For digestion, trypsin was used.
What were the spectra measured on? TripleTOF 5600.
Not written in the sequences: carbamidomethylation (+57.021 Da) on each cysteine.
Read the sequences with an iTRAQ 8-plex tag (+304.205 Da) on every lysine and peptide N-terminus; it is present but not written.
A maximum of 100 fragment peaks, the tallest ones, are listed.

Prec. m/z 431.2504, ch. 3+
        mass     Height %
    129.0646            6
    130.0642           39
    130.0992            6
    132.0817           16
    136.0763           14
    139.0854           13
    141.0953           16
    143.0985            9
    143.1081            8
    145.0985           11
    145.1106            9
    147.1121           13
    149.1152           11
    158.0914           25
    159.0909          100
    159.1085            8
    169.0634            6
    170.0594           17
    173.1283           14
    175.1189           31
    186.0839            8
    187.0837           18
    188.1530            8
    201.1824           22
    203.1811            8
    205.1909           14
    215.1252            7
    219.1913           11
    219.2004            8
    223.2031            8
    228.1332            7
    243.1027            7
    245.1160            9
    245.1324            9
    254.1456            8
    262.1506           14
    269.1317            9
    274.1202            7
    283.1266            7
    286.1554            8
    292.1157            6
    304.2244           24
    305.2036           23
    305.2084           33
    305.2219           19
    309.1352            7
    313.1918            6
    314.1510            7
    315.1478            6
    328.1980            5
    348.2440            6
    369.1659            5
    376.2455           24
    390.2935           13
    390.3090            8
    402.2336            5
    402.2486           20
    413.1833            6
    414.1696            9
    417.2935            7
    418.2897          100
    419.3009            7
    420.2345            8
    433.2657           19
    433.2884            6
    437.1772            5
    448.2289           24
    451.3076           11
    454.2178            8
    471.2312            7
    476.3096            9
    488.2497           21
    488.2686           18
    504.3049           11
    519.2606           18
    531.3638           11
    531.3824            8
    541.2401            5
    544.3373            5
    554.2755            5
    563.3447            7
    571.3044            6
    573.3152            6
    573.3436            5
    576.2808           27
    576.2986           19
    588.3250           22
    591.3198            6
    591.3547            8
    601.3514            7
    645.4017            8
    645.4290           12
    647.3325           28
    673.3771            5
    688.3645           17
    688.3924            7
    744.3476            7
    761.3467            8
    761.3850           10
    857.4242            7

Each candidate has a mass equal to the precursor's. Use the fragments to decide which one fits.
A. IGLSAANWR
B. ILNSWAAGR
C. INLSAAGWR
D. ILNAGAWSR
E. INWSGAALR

The answer is D.

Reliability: 99%
Peak labels: y1+ = 175.1189, y2+ = 262.1506, y3+ = 448.2289, y4+ = 519.2606, y5+ = 576.2808, y6+ = 647.3325, b1+ = 418.2897, b2+ = 531.3824, b3+ = 645.4290, y1-NH3+ = 158.0914, y7-NH3+ = 744.3476, y8-NH3+ = 857.4242, a1+ = 390.3090, Imm-W = 159.0909